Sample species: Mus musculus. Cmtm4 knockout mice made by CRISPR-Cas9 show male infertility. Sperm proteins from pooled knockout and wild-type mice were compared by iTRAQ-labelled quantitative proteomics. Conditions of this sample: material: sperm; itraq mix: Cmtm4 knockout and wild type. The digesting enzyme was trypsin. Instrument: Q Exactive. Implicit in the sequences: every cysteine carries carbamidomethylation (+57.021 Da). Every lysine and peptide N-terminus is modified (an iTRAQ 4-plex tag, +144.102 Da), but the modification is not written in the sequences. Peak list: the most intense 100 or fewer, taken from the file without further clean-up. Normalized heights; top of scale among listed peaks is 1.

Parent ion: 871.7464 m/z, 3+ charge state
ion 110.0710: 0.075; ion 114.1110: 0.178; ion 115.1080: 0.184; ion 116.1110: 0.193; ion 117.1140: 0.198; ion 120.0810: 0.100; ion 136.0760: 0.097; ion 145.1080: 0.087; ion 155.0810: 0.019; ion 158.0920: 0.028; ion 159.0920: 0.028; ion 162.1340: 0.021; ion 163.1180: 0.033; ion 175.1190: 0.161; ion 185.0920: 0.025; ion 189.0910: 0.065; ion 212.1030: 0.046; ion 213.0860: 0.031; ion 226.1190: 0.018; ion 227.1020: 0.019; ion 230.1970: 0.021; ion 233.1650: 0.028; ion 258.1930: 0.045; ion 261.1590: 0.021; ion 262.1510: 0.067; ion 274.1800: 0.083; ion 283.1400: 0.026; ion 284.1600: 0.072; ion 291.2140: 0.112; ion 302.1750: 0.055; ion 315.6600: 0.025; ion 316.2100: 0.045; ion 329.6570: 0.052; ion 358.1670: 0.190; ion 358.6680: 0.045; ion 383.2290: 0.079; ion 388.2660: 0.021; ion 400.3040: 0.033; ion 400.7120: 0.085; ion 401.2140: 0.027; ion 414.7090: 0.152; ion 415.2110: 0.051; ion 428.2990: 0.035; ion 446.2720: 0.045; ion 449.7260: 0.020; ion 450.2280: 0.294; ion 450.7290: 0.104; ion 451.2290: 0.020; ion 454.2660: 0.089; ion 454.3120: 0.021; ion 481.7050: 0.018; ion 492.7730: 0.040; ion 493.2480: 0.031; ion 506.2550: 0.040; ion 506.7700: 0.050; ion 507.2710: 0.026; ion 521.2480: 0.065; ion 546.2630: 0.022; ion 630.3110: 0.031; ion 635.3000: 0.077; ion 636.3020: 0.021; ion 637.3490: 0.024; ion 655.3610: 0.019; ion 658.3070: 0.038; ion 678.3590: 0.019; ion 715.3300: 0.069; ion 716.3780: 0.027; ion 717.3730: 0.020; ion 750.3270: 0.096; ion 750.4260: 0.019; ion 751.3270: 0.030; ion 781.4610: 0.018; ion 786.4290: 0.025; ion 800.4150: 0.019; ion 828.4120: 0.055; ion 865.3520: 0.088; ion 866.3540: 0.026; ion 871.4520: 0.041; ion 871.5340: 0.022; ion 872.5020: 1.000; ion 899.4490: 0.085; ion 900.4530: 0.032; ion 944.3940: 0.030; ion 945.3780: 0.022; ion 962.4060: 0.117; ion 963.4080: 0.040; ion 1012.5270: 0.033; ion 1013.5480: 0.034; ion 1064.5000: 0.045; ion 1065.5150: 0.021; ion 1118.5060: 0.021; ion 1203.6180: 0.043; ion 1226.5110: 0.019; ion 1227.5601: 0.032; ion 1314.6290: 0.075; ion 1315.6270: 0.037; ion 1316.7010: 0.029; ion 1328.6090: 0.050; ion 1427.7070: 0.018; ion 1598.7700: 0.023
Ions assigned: b7++ = 450.2280; reporter = 117.1140; reporter = 116.1110; b5++ = 358.1670; reporter = 115.1080; reporter = 114.1110; y1+ = 175.1190; b6++ = 414.7090; y8+ = 962.4060; b7++ isotope = 450.7290; F immonium = 120.0810; Y immonium = 136.0760; y6+ = 750.3270; y7+ = 865.3520; intact tag = 145.1080; b7+ = 899.4490; y5+ = 635.3000; H immonium = 110.0710; b5+ = 715.3300; b3+ = 521.2480; b6+ = 828.4120; b4++ = 329.6570; b6++ isotope = 415.2110; b8++ = 506.7700; b5++ isotope = 358.6680; a7+ = 871.4520; y8+ isotope = 963.4080; y4+ = 506.2550; b4+ = 658.3070; b8+ = 1012.5270; b7+ isotope = 900.4530; a4+ = 630.3110; int(PN(deam)) = 213.0860; a3+ = 493.2480; y8-H2O+ = 944.3940; y6+ isotope = 751.3270; int(IF-CO) = 233.1650; y1-NH3+ = 158.0920; y7+ isotope = 866.3540; b8++ isotope = 507.2710; int(PN(deam)-CO) = 185.0920; y8-NH3+ = 945.3780; int(IF) = 261.1590; y5+ isotope = 636.3020; b7++ 2nd isotope = 451.2290; a6+ = 800.4150; y10+ = 1226.5110; y8++ = 481.7050
Peptide matches:
1. DNFHGLAIFLDTYPN(deam)DETTER (very high)
Molecular formula: C113[13C]3H169N28[15N]O40
Calculated mass: 2612.2153 Da
Measured neutral mass: 2612.217 Da
Stretches of unproven order: D1-F3, F9-D11, T12-Y13, T18-E20